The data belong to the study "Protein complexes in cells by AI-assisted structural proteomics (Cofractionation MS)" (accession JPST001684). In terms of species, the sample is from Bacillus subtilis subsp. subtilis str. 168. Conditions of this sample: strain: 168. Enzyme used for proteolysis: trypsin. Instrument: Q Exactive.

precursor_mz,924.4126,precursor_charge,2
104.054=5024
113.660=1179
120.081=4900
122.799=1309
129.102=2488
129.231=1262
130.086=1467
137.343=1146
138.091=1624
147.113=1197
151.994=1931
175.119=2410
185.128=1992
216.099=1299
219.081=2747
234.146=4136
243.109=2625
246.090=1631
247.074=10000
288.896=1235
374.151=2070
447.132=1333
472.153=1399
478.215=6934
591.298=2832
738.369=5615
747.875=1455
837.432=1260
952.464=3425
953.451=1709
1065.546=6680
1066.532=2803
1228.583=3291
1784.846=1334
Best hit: MDMNQYLDVFIDESK
Conf.: 0.99
Other candidates: none found
Intensity explained: 69%
Protein: Chemotaxis protein CheA (cheA, P29072)
Protein positions: 1-15
Taxon: Bacillus subtilis
Annotated peaks: {"147.113": "y(1) +K", "234.146": "y(2) +S", "478.215": "y(4) +DE", "591.298": "y(5) +I", "738.369": "y(6) +F", "837.432": "y(7) +V", "952.464": "y(8) +D", "1065.546": "y(9) +L", "247.074": "b(2) +MD", "129.102": "y(1)-H2O", "130.086": "y(1)-NH3", "219.081": "a(2)", "243.109": "internal NQ", "246.090": "internal MN", "374.151": "internal MNQ", "104.054": "imm. M", "120.081": "imm. F"}